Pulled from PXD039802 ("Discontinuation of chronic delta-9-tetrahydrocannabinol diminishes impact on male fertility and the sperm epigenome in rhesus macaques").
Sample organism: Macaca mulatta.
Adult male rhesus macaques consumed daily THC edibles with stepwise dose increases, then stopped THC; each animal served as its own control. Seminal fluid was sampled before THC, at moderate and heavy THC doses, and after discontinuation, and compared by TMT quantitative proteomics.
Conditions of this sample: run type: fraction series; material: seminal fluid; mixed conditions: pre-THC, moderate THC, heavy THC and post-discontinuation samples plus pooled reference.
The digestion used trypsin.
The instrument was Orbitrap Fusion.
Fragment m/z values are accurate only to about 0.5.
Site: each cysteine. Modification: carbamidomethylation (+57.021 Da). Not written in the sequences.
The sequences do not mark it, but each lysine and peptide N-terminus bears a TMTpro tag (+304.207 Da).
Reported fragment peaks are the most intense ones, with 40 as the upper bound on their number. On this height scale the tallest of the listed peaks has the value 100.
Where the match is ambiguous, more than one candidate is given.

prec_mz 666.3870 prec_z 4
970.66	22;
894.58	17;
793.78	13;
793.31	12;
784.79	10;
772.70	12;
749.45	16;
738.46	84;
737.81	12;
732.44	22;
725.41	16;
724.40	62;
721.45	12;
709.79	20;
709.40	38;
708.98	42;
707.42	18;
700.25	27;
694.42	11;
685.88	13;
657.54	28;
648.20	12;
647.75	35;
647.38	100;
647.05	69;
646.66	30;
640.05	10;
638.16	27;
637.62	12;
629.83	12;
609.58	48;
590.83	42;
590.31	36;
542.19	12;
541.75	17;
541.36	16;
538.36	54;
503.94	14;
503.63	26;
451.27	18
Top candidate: LSGFHDKDLFGIWSK (confidence 0.99)
Formula: C107[13C]21H195N23[15N]6O31 | Calculated monoisotopic mass: 2661.5100 Da | Precursor neutral mass: 2661.519 Da | Order not shown by the fragments: L1-F4, H5-F10
Interpreted peaks:
970.66	22 <none>;
894.58	17 <y5>;
793.78	13 <none>;
793.31	12 <none>;
784.79	10 <none>;
772.70	12 <none>;
749.45	16 <none>;
738.46	84 <b14³⁺>;
737.81	12 <none>;
732.44	22 <none>;
725.41	16 <y3 13C>;
724.40	62 <y3>;
721.45	12 <none>;
709.79	20 <none>;
709.40	38 <b4>;
708.98	42 <none>;
707.42	18 <y3-NH3>;
700.25	27 <none>;
694.42	11 <none>;
685.88	13 <none>;
657.54	28 <none>;
648.20	12 <none>;
647.75	35 <none>;
647.38	100 <b12³⁺>;
647.05	69 <none>;
646.66	30 <none>;
640.05	10 <none>;
638.16	27 <none>;
637.62	12 <none>;
629.83	12 <none>;
609.58	48 <b11³⁺>;
590.83	42 <none>;
590.31	36 <b10³⁺>;
542.19	12 <none>;
541.75	17 <none>;
541.36	16 <none>;
538.36	54 <y2>;
503.94	14 <none>;
503.63	26 <none>;
451.27	18 <y1>